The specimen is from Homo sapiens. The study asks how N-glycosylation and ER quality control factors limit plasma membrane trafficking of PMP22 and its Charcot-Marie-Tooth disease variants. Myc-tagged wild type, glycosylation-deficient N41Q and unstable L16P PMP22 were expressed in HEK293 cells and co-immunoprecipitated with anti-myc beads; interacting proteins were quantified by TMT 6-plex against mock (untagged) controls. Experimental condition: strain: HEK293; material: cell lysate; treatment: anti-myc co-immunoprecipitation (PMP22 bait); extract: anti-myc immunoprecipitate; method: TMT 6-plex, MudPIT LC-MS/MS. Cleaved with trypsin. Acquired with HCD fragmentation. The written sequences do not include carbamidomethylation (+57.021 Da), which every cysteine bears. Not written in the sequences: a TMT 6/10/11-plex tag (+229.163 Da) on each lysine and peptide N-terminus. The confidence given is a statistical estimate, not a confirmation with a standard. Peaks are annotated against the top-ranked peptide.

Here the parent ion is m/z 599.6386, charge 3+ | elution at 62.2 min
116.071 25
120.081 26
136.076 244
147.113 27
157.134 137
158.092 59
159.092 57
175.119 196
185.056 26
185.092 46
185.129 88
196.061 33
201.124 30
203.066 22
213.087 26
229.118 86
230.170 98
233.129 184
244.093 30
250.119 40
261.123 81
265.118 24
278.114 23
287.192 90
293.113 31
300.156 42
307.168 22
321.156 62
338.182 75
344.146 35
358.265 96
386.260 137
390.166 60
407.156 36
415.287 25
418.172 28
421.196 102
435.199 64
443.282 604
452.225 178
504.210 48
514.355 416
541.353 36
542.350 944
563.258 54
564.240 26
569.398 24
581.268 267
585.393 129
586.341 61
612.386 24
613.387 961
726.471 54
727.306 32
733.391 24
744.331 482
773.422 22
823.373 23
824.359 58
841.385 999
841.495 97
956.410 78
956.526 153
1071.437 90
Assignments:
136.076,immonium Y
157.134,int AL-CO
158.092,y1-NH3
175.119,y1
185.092,int DP-CO
185.129,int AL
201.124,int LD-CO
213.087,int DP
229.118,int LD
230.170,cleaved tag
233.129,int PY-CO
244.093,int EN
250.119,int NY-CO
261.123,int PY
265.118,int YE-CO
278.114,int NY
287.192,b1
293.113,int YE
300.156,int ALD
321.156,y2-NH3
338.182,y2
344.146,int LDD
358.265,a2
386.260,b2
390.166,int PYE
407.156,int YEN
415.287,a3
421.196,y6 2+
435.199,y3-NH3
443.282,b3
452.225,y3
504.210,int PYEN
514.355,a4
542.350,b4
563.258,y4-H2O
564.240,y4-NH3
581.268,y4
585.393,a5
613.387,b5
726.471,b6
727.306,y5-NH3
744.331,y5
823.373,y6-H2O
824.359,y6-NH3
841.385,y6
841.495,b7
956.410,y7
956.526,b8
1071.437,y8
Suggested sequence: GVGVALDDPYENYR (near certain)
Mods: only the fixed ones
Molecular formula: C77[13C]4H122N19[15N]O26
Calculated mass: 1795.8944 Da
Explained intensity: 95%
Backbone bonds with an ion: 13 of 13
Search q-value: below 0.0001
From protein: Calcium homeostasis endoplasmic reticulum protein (CHERP, Q8IWX8)
Protein positions: 885-898
Organism: Homo sapiens
Precursor neutral mass: 1795.894 Da
Order not fixed by the main ion series: none